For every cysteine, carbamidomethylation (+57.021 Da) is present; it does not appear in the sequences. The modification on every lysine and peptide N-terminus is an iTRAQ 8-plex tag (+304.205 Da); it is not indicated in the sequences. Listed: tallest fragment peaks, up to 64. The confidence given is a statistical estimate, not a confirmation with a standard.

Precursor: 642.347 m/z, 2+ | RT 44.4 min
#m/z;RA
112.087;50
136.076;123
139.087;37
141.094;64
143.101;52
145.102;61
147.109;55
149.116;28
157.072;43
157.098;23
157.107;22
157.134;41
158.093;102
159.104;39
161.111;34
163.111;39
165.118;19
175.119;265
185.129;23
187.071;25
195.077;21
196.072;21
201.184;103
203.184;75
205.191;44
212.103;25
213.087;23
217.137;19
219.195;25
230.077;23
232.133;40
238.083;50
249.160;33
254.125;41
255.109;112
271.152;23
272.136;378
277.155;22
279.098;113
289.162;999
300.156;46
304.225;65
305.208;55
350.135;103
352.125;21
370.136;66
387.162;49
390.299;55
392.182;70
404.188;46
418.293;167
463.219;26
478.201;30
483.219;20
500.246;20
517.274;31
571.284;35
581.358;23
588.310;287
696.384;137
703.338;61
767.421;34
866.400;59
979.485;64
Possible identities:
1. IYDALDNR	0.99
Mods: only the fixed ones; Elemental formula: C49[13C]7H90N15[15N]O18; Calculated monoisotopic mass: 1282.6824 Da; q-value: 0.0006; Source protein: CDC16 cell division cycle 16 homolog (S. cerevisiae) (Cdc16, Q4V884); Protein positions: 139-146
Assigned peaks: 112.087 (R-NH3 immonium) | 136.076 (Y immonium) | 157.107 (y1-H2O) | 157.134 (int(AL-CO)) | 158.093 (y1-NH3) | 175.119 (y1) | 185.129 (int(AL)) | 187.071 (int(DA)) | 230.077 (int(DN)) | 271.152 (y2-H2O) | 272.136 (y2-NH3) | 279.098 (int(YD)) | 289.162 (y2) | 300.156 (int(DAL)) | 305.208 (cleaved tag) | 350.135 (int(YDA)) | 387.162 (y3-NH3) | 390.299 (a1) | 404.188 (y3) | 418.293 (b1) | 463.219 (int(YDAL)) | 500.246 (y4-NH3) | 517.274 (y4) | 571.284 (y5-NH3) | 581.358 (b2) | 588.310 (y5) | 696.384 (b3) | 703.338 (y6) | 767.421 (b4) | 866.400 (y7)

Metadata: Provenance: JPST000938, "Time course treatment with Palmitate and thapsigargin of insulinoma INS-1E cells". Material from Rattus rattus was analysed. Conditions of this sample: material: INS-1E insulinoma cells; strain: INS-1E. The digesting enzyme was trypsin. Fragmentation: HCD; instrument: LTQ Orbitrap Velos.